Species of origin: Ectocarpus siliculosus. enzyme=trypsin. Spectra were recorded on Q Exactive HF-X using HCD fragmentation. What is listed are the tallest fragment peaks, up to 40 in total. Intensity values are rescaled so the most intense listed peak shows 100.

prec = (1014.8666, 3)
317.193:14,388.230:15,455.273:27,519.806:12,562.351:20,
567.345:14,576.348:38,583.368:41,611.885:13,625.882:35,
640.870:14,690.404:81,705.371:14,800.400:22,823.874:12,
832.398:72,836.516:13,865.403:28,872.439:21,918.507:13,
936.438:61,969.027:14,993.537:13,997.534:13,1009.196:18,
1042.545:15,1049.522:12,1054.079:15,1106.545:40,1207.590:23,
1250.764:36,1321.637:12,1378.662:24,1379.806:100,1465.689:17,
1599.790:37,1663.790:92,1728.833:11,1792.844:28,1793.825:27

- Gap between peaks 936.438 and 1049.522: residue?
  Observed difference: 113.084. Matching residue: leucine or isoleucine (L/I). Residue mass: 113.084.

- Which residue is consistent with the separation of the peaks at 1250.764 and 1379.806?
  That is a gap of 129.042, so it matches glutamate (E) (residue mass 129.043).

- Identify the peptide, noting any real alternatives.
  RGQIKPGVTTLVEPTSGNTGIAC[+57.0215]AM[+15.9949]VAAAR, near certain

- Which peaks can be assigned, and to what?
  y3 (317.193); y4 (388.230); b4 (455.273); b10++ (519.806); b11-H2O++ (567.345); b11++ (576.348); b5 (583.368); b12++ (625.882); b13++ (690.404); y7 (705.371); y17-CH4SO++ (800.400); y17++ (832.398); b8 (836.516); y8 (865.403); y9-CH4SO (872.439); b18++ (918.507); y9 (936.438); b19++ (969.027); parent-CH4SO+++ (993.537); b20++ (997.534); parent-NH3+++ (1009.196); y11-CH4SO (1042.545); y10 (1049.522); b21++ (1054.079); y11 (1106.545); y12 (1207.590); b12 (1250.764); y13 (1321.637); y14 (1378.662); b13 (1379.806); y15 (1465.689); y17-CH4SO (1599.790); y17 (1663.790); y18-CH4SO (1728.833); y18 (1792.844)

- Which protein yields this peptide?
  Cysteine synthase (CYS, D7G5F6), residues 82 to 111.

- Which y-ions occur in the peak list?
  y3, y4, y7, y8, y9, y10, y11, y12, y13, y14, y15, y17 and y18.

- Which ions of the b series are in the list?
  b4, b5, b8, b10, b11, b12, b13, b18, b19, b20 and b21.

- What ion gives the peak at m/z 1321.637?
  Ion y13 is the peak at m/z 1321.637: the last 13 residues (NTGIACAMVAAAR), charge 1+.